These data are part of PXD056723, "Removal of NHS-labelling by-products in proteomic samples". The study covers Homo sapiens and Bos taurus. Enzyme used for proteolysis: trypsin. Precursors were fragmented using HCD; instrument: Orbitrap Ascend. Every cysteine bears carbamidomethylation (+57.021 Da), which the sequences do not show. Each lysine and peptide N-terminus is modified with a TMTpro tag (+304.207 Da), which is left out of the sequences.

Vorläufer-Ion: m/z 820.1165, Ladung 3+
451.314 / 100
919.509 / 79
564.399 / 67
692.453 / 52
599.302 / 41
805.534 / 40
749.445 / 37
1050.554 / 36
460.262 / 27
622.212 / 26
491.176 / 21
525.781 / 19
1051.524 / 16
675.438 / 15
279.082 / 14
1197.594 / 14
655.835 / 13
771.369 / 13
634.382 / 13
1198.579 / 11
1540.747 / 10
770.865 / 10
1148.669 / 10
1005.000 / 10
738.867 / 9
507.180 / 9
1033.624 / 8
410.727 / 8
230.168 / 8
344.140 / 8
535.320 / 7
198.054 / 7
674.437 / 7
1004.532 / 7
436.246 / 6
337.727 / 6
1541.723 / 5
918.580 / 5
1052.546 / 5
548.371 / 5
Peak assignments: 451.314 y(1); 564.399 y(2); 692.453 y(3); 805.534 y(4); 1148.669 y(7); 436.246 b(1); 535.320 b(2); 634.382 b(3); 919.509 b(6); 1050.554 b(7); 1197.594 b(8); 675.438 y(3)-NH3; 279.082 internal MM[+15.9949]; 344.140 internal LDD; 491.176 internal M[+15.9949]LDD
Ranked matches:
- MVVDAVMM[+15.9949]LDDLLQLK, 0.99
Formula: C96[13C]14H190N20[15N]4O31S3; Precursor error: -10.8 ppm; Matched intensity: 60%; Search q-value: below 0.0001